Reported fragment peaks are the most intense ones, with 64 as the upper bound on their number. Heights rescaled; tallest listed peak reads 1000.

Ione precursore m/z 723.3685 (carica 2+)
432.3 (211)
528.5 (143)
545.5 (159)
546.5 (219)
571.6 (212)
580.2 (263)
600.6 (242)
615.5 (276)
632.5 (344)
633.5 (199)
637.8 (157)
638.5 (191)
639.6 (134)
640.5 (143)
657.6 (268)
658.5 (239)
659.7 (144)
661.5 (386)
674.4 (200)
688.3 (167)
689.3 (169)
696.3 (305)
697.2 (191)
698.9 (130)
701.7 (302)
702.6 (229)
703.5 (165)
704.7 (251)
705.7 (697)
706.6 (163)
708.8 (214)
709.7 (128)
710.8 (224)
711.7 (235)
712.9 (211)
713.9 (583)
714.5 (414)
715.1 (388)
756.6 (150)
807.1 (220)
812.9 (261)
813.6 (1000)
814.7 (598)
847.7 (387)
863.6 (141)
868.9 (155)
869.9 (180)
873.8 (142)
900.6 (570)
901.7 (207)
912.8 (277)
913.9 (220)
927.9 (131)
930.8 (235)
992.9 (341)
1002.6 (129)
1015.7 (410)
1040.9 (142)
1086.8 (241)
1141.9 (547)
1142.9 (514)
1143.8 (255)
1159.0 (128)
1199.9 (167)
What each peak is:
  528.5 b5-H2O
  546.5 b5
  600.6 y10^2
  657.6 y5-NH3
  674.4 y5
  714.5 precursor-H2O^2
  900.6 y7
  901.7 y7 isotope
  1015.7 y8
  1086.8 y9
  1199.9 y10
First choice: FVLADPEIQEER
Confidence: 98%
Other candidates: none
Elemental formula: C64H100N16O22
Monoisotopic mass: 1444.7198 Da
Mass error: +1.8 ppm
Protein match: protein-serine/threonine phosphatase (SELMODRAFT_178013, D8S9E5)
Protein positions: 200-211
Taxon: Selaginella moellendorffii
Precursor neutral mass: 1444.722 Da
Order taken from the database: F1-V2, P6-E7, I8-R12

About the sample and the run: The specimen is from Selaginella moellendorffii. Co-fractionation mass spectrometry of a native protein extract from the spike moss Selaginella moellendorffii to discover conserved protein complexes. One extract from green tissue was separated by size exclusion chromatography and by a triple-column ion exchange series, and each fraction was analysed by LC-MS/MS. The sample: run type: fraction series; material: green tissue; extract: native protein extract, size exclusion chromatography; fraction: SEC fraction 06. The peptides result from digestion with trypsin. Tandem mass spectra were obtained on Orbitrap Fusion Lumos. Expect fragment mass errors of up to 0.5 m/z.